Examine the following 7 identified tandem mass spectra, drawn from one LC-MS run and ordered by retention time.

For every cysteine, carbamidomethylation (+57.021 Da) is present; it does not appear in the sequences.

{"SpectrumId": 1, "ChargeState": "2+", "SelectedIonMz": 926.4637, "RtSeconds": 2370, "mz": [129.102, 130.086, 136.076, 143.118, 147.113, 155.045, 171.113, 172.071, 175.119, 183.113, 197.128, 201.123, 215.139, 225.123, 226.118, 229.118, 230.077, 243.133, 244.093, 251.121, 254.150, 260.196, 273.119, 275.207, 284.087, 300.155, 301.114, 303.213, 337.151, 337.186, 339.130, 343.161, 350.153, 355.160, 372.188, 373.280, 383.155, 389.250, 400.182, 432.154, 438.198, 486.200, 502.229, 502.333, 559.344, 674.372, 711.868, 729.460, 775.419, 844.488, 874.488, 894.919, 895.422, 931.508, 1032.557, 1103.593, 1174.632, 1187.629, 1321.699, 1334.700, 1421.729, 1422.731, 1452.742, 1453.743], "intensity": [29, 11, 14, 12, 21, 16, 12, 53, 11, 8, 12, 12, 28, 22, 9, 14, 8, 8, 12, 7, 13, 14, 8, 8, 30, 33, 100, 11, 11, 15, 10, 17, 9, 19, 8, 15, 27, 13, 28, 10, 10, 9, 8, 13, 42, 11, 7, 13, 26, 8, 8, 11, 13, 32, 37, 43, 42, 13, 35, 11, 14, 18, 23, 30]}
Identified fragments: 129.102 [y1-H2O]; 130.086 [y1-NH3]; 147.113 [y1]; 215.139 [a2]; 225.123 [b2-H2O]; 243.133 [b2]; 275.207 [y2]; 300.155 [b3]; 389.250 [y3]; 502.333 [y4]; 729.460 [y6]; 844.488 [y7]; 1187.629 [y10]; 1334.700 [y11]; 1421.729 [y12]; 1422.731 [y12 isotope]
Ranked matches:
* ELGMSFDEVDNLLNKK 99%
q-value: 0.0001

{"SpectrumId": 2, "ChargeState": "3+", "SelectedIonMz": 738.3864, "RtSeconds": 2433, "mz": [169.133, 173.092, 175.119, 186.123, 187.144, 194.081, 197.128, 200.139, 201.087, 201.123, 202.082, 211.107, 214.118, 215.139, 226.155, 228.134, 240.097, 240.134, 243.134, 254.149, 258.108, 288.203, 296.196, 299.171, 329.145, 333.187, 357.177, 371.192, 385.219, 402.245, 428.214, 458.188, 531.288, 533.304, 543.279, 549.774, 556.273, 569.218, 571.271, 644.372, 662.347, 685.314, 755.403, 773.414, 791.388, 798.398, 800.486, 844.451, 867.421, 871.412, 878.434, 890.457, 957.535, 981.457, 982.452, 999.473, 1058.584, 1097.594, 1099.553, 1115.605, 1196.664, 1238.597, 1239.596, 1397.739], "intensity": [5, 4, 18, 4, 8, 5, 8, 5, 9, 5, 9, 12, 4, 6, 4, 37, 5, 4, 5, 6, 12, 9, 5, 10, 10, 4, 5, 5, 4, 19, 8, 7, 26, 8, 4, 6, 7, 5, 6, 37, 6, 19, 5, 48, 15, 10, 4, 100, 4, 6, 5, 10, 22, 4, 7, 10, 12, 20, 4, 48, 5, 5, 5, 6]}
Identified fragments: 173.092 [internal AE-CO]; 175.119 [y1]; 186.123 [internal NV-CO]; 187.144 [internal TI-CO]; 197.128 [internal TI-H2O]; 200.139 [a2]; 201.087 [internal AE]; 201.123 [internal LS]; 202.082 [internal SN]; 211.107 [b2-NH3]; 214.118 [internal NV]; 215.139 [internal TI]; 228.134 [b2]; 240.097 [internal EQ-H2O]; 243.134 [internal EL]; 258.108 [internal EQ]; 288.203 [y2]; 299.171 [b3]; 329.145 [internal QAE]; 357.177 [internal LEN]; 371.192 [internal QEL]; 385.219 [y3-NH3]; 402.245 [y3]; 428.214 [b4]; 458.188 [internal AEQE]; 531.288 [y4]; 556.273 [b5]; 644.372 [y5]; 685.314 [b6]; 755.403 [y6-H2O]; 773.414 [y6]; 798.398 [b7]; 844.451 [y7]; 867.421 [b8-H2O]; 957.535 [y8]; 981.457 [b9-H2O]; 982.452 [b9-NH3]; 999.473 [b9]; 1058.584 [y9]; 1097.594 [y10-H2O]; 1115.605 [y10]; 1196.664 [y11-H2O]; 1238.597 [b12-H2O]; 1239.596 [b12-H2O isotope]; 1397.739 [y13-H2O]
Ranked matches:
* VQAEQELSNVGTIAELENIR 99%
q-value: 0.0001

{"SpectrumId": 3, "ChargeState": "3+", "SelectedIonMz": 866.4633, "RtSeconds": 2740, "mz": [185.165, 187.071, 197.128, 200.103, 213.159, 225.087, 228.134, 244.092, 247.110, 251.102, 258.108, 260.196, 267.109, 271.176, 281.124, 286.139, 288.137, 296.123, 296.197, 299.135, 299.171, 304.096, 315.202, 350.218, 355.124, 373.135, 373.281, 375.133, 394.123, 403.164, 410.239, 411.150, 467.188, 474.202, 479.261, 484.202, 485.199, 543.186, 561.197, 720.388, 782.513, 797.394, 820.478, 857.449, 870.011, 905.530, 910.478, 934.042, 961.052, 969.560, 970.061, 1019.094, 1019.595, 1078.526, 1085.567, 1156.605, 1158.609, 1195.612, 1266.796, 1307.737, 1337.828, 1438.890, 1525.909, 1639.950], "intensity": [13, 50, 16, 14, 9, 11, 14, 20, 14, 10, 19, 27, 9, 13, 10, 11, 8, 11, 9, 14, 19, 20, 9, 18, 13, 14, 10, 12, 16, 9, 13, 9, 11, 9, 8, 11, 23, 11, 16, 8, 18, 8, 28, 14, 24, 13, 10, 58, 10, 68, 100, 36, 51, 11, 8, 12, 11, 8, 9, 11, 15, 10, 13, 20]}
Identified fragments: 187.071 [b2]; 200.103 [internal AGA]; 228.134 [internal VAG]; 244.092 [internal ADG]; 258.108 [b3]; 260.196 [y2]; 288.137 [internal GMV]; 299.171 [internal VAGA]; 304.096 [internal DGM]; 355.124 [b4-H2O]; 373.135 [b4]; 373.281 [y3]; 375.133 [internal ADGM]; 403.164 [internal DGMV]; 410.239 [internal PALQ]; 543.186 [b6-H2O]; 561.197 [b6]; 782.513 [y7]; 820.478 [y15^2+]; 870.011 [y16^2+]; 905.530 [y17^2+]; 934.042 [y18^2+]; 961.052 [y19-NH3^2+]; 969.560 [y19^2+]; 970.061 [y19^2+ isotope]; 1019.094 [y20^2+]; 1019.595 [y20^2+ isotope]; 1266.796 [y11]; 1337.828 [y12]; 1525.909 [y14]; 1639.950 [y15]
Ranked matches:
* GEADGMVAGAVNSTANTLRPALQILK 99%
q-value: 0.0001

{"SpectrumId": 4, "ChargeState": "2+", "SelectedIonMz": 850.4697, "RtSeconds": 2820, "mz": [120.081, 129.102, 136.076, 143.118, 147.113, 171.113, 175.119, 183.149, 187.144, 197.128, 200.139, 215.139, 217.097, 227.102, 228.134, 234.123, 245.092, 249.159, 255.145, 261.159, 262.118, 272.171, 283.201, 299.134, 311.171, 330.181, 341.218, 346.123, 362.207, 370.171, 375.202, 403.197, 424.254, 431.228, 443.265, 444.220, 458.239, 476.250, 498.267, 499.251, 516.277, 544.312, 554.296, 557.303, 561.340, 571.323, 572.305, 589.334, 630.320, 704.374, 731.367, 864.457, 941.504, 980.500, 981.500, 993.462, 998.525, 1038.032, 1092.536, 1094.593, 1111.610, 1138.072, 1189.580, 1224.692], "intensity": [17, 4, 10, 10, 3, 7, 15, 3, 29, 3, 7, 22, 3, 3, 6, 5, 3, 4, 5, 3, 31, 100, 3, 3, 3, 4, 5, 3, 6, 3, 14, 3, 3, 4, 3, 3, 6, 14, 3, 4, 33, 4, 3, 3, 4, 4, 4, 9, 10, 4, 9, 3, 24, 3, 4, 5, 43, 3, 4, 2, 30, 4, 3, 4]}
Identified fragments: 120.081 [imm F]; 129.102 [y1-H2O]; 143.118 [internal LG-CO]; 147.113 [y1]; 171.113 [internal LG]; 187.144 [a2]; 197.128 [b2-H2O]; 200.139 [y2-H2O]; 215.139 [b2]; 228.134 [internal NI]; 234.123 [internal FN-CO]; 261.159 [internal IF]; 262.118 [internal FN]; 299.134 [internal NPS]; 341.218 [internal NIL]; 362.207 [b3]; 370.171 [internal PSNA]; 375.202 [internal IFN]; 458.239 [b4-H2O]; 476.250 [b4]; 498.267 [y5-H2O]; 499.251 [y5-NH3]; 516.277 [y5]; 561.340 [a5]; 571.323 [b5-H2O]; 572.305 [b5-NH3]; 589.334 [b5]; 630.320 [y6]; 731.367 [y7]; 941.504 [y9]; 981.500 [y10-NH3]; 998.525 [y10]; 1111.610 [y11]; 1224.692 [y12]
Ranked matches:
* TIFNILGPLTNPSNAK 99%
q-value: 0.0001

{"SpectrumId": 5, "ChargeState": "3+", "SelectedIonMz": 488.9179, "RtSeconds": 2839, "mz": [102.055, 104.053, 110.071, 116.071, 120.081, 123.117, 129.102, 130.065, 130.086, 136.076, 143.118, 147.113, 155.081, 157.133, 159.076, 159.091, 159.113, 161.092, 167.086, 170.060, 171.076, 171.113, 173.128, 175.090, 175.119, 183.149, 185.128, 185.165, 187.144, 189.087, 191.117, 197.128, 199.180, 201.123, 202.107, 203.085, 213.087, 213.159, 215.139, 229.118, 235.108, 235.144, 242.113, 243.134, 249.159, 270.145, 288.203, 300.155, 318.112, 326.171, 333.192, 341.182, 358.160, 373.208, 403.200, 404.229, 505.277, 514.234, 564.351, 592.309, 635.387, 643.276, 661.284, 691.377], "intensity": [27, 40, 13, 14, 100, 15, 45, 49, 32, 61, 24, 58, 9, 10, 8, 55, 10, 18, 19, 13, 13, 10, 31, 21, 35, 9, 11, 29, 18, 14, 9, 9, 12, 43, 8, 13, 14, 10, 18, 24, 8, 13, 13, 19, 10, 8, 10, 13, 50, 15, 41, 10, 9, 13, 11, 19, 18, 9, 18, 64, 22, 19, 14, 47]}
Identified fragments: 102.055 [imm E]; 104.053 [imm M]; 129.102 [y1-H2O]; 130.086 [y1-NH3]; 147.113 [y1]; 159.091 [imm W]; 175.090 [a2]; 203.085 [b2]; 300.155 [internal ADL]; 318.112 [b3]; 333.192 [y2]; 358.160 [internal DLE]; 404.229 [y3]; 505.277 [y4]; 592.309 [y5]; 643.276 [b6-H2O]; 661.284 [b6]; 691.377 [y6]
Ranked matches:
* MADLETIVSTAWK 99%
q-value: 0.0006

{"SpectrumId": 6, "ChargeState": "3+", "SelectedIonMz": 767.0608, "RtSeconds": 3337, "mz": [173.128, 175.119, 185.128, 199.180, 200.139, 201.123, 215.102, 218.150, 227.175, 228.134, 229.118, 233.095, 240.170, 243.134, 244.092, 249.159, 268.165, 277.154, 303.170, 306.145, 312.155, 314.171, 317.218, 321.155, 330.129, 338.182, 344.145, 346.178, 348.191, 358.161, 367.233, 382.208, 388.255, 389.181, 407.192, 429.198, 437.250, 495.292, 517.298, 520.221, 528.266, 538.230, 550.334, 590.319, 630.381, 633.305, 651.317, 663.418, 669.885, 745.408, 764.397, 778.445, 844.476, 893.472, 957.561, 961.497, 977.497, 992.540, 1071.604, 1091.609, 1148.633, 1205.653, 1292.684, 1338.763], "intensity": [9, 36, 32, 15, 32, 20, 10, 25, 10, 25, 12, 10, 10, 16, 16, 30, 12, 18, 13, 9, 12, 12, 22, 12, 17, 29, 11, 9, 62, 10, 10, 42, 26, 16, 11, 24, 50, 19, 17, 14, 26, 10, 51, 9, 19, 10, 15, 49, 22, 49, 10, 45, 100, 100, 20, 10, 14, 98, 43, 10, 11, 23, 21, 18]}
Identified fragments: 175.119 [y1]; 199.180 [internal LL-CO]; 200.139 [internal LN-CO]; 201.123 [internal DL-CO]; 215.102 [internal VD]; 227.175 [internal LL]; 228.134 [internal LN]; 229.118 [internal DL]; 233.095 [internal TM]; 244.092 [internal NE]; 306.145 [b3]; 314.171 [internal VVD]; 321.155 [y2-NH3]; 330.129 [internal VDD]; 338.182 [y2]; 344.145 [internal DDL]; 346.178 [internal TML]; 389.181 [b4-H2O]; 407.192 [b4]; 429.198 [internal VVDD]; 437.250 [y3]; 520.221 [b5-H2O]; 538.230 [b5]; 550.334 [y4]; 633.305 [b6-H2O]; 651.317 [b6]; 663.418 [y5]; 764.397 [b7]; 778.445 [y6]; 893.472 [y7]; 992.540 [y8]; 1091.609 [y9]; 1148.633 [y10]; 1205.653 [y11]; 1292.684 [y12]
Ranked matches:
* AAYTMLLNESGGVVDDLIVYR 99%
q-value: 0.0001
Probably mixed in: ALYIESLGNPGINIVDIEAVAK/3 at m/z 767.09, with 185.128 [b2]; 218.150 [y2]; 317.218 [y3]; 348.191 [b3]; 388.255 [y4]; 517.298 [y5]; 590.319 [b5]; 630.381 [y6]; 745.408 [y7]; 844.476 [y8]; 957.561 [y9]; 961.497 [b9]; 1071.604 [y10]; 1338.763 [y13]

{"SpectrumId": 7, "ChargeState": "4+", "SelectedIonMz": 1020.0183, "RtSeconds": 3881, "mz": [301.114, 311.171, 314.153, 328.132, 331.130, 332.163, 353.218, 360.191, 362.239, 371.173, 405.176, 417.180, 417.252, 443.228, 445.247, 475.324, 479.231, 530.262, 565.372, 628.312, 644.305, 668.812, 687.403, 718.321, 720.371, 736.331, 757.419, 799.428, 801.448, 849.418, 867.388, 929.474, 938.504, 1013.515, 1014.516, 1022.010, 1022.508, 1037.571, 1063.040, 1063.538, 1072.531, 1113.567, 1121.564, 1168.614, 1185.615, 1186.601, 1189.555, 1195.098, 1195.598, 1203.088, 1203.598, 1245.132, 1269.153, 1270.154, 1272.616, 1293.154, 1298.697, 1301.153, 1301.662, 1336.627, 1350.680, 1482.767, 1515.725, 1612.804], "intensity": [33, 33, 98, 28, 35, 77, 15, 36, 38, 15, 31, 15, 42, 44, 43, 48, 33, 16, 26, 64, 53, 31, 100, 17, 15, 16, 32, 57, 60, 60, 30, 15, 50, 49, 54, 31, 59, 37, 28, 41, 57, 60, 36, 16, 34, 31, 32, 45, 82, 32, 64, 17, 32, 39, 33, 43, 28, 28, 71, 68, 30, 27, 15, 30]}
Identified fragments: 301.114 [internal GDQ]; 311.171 [internal NPV]; 314.153 [b3-H2O]; 332.163 [b3]; 360.191 [internal PVY]; 362.239 [y3]; 405.176 [internal FQE]; 417.180 [internal PM(+15.99)TA]; 417.252 [a4]; 445.247 [b4]; 475.324 [y4]; 479.231 [internal SMIF]; 530.262 [internal PM(+15.99)TAL]; 644.305 [internal PM(+15.99)TALN]; 687.403 [y6]; 720.371 [b6]; 801.448 [y7]; 849.418 [b7]; 938.504 [y8]; 1013.515 [y18^2+]; 1037.571 [y9]; 1063.040 [y19^2+]; 1063.538 [y19^2+ isotope]; 1113.567 [y20^2+]; 1168.614 [y10]; 1195.098 [y21^2+]; 1195.598 [y21^2+ isotope]; 1293.154 [y23^2+]; 1612.804 [y14]
Ranked matches:
* ISMIFQEPM(+15.99)TALNPVYTVGDQIMEAIMVHNPDISKK 90%
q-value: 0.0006

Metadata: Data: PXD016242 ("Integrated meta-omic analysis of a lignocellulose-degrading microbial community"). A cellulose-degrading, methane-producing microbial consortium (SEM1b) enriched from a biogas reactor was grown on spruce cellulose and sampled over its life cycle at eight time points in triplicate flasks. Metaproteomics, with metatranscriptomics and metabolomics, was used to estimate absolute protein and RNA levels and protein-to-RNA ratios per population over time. Experimental condition: organism: SEM1b microbial consortium (Ruminiclostridium thermocellum, Coprothermobacter proteolyticus, Methanothermobacter thermautotrophicus and others); material: cells from culture; medium: spruce cellulose medium; time: 13 h. Proteolysis was carried out with trypsin. Spectra were recorded on Q Exactive using HCD fragmentation.